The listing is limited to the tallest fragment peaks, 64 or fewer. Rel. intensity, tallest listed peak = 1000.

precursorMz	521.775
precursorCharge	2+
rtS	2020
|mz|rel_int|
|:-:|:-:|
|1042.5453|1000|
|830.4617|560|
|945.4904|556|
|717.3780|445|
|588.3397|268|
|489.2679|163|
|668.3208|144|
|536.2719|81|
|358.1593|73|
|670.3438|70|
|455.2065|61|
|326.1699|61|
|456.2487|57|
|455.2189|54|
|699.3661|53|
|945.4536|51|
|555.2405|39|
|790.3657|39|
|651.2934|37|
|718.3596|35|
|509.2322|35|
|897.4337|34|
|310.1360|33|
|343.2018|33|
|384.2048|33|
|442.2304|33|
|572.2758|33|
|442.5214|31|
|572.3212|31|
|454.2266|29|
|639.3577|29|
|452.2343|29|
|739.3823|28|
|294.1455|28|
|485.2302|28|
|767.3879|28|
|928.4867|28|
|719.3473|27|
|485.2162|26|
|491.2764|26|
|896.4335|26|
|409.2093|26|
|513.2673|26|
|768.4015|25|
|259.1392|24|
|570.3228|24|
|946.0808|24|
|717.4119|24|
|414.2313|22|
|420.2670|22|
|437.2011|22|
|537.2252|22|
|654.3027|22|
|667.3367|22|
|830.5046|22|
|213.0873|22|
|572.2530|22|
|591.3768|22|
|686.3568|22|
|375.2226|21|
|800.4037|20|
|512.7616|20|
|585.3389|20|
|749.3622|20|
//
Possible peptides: {"[Gln->pyro-Glu]-QTINVEEVK": 0.80, "another sequence or form": 0.20}
Peak identities: parent = 1042.5453, y7 = 830.4617, y6 = 717.3780, b6 = 668.3208, internal VEE = 358.1593, b3 = 326.1699, y6-H2O = 699.3661, b6-NH3 = 651.2934, b8 = 896.4335, parent-NH3^2 = 513.2673, b2 = 213.0873, y3 = 375.2226, parent-H2O^2 = 512.7616

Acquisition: The sample was prepared from Flavobacterium johnsoniae. Sample conditions: medium: CYE medium. Digestion was done with trypsin. Instrument for these spectra: timsTOF Pro.